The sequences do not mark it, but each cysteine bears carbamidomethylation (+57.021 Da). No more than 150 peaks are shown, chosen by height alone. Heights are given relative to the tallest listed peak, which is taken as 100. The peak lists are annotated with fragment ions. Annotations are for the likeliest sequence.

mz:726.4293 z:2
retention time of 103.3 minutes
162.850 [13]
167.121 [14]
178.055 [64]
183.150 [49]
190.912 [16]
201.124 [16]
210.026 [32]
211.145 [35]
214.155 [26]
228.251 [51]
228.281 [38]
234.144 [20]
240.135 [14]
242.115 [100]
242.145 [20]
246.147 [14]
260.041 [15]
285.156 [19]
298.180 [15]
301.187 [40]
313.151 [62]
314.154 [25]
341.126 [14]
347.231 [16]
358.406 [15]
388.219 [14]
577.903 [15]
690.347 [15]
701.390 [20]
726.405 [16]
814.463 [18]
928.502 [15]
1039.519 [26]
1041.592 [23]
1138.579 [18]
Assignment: unassigned

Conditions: Sample from Temnothorax nylanderi. Enzyme: trypsin. Spectra from Q Exactive HF, fragmentation method HCD.